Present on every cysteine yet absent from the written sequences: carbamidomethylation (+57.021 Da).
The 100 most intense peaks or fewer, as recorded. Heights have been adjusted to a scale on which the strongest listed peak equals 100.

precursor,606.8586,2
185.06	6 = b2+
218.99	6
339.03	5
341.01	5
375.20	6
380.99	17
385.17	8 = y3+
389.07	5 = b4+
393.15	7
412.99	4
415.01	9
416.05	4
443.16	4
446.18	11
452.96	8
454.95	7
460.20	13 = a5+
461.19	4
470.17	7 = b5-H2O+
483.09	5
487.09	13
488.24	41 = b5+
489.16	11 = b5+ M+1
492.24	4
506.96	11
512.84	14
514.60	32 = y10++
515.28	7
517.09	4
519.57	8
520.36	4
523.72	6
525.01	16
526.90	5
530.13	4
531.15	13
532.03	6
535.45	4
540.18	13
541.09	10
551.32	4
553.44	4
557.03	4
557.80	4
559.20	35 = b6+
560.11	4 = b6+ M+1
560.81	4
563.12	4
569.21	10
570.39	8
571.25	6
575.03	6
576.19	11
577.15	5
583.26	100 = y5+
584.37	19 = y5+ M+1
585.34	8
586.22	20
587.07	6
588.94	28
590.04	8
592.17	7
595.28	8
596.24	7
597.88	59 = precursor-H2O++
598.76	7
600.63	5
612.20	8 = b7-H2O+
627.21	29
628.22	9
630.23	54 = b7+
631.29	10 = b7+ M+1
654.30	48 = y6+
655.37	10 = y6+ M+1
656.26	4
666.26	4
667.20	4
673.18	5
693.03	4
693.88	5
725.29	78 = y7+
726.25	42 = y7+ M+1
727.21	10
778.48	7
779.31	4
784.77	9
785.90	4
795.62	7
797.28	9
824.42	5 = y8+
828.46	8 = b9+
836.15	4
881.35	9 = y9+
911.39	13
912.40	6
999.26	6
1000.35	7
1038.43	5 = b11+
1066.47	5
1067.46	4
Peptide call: LAFGVAAPTPIR
Posterior probability: 0.99
Modified residues: none | Molecular formula: C57H93N15O14 | Calculated mass: 1211.7026 Da | Error: +0.0 ppm | Share of listed intensity explained: 52% | Backbone bonds with an ion: 8 of 11 | Protein: Xanthine dehydrogenase FAD-binding subunit (xdhB, Q8X6C5) | Location: 215-226 | Organism: Escherichia coli | Neutral mass: 1211.703 Da

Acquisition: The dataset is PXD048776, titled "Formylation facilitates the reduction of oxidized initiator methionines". organism=Escherichia coli. The sample: method: C18 nanoLC, Orbitrap Fusion Lumos, positive mode, DDA CID. Digestion enzyme: trypsin. Note that fragmentation was by CID. Expect fragment mass errors of up to 0.5 m/z.